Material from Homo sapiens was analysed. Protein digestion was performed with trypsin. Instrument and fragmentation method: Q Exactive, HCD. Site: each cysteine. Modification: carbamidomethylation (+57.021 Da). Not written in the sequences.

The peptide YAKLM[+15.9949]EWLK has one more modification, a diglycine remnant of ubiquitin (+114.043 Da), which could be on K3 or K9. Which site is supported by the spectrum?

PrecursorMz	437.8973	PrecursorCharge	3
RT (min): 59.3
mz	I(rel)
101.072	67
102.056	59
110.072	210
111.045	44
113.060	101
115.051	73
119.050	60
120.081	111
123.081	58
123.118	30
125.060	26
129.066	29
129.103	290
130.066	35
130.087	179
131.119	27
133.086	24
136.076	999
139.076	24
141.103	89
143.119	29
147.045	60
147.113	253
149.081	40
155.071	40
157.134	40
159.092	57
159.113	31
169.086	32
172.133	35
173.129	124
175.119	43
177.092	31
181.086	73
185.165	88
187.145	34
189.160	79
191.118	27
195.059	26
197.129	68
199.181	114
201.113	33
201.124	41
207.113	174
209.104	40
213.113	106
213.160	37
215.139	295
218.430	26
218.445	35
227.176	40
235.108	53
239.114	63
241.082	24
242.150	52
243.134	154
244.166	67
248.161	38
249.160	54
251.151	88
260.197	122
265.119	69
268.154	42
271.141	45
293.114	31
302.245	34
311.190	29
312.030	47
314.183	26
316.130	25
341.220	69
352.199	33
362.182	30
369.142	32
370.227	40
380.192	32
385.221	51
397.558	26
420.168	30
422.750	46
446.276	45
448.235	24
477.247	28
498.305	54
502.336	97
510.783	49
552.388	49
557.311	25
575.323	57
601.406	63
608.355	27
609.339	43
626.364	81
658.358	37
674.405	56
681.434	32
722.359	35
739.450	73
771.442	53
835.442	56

The modification is assigned to K3: YAK[+114.0429]LM[+15.9949]EWLK. What is seen for y1 at 147.113, y2 at 260.197 and y4 at 575.323 fits K3 and does not fit K9.

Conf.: 99%
Ions assigned:
mz,ion
102.06,imm. E
129.10,y1-18
130.09,y1-17
136.08,imm. Y
147.11,y1
159.09,imm. W
207.11,a2
235.11,b2
260.20,y2
446.28,y3
477.25,b3
557.31,y4-18
575.32,y4
658.36,y5-64
722.36,y5
771.44,y6-64
835.44,y6